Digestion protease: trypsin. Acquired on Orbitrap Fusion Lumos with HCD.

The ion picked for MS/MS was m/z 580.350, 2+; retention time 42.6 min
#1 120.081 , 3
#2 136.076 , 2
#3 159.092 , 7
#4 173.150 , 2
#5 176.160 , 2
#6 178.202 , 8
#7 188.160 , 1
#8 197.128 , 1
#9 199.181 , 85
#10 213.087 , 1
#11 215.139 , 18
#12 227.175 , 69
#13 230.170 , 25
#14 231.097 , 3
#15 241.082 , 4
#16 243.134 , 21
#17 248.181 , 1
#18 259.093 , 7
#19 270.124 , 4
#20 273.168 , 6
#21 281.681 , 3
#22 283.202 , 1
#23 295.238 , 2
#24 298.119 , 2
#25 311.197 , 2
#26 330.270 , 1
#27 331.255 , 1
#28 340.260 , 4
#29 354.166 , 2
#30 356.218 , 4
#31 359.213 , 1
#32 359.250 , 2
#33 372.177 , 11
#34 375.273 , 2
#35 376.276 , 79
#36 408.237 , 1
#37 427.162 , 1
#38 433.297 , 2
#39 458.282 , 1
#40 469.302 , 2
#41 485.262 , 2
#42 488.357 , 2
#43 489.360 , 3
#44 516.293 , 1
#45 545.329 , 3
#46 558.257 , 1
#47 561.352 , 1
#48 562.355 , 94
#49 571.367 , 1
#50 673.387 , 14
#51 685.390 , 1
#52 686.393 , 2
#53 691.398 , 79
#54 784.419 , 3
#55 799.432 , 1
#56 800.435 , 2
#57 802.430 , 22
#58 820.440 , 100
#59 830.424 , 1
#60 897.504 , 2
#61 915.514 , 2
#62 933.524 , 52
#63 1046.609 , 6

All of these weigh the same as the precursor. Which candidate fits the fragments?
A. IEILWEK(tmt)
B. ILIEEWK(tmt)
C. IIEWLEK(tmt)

It is B, ILIEEWK(tmt).

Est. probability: 0.99
Ion assignments:
mz,ion
159.092,imm. W
199.181,a(2)
215.139,internal IE-CO
227.175,b(2)
230.170,tag ion
231.097,internal EE-CO
241.082,internal EE-H2O
243.134,internal IE
259.093,internal EE
340.260,b(3)
354.166,internal IEE-H2O
356.218,internal LIE
359.250,y(1)-NH3
372.177,internal IEE
376.276,y(1)
469.302,b(4)
485.262,internal LIEE
545.329,y(2)-NH3
558.257,internal IEEW
562.355,y(2)
673.387,y(3)-H2O
691.398,y(3)
784.419,b(6)
802.430,y(4)-H2O
820.440,y(4)
915.514,y(5)-H2O
933.524,y(5)
1046.609,y(6)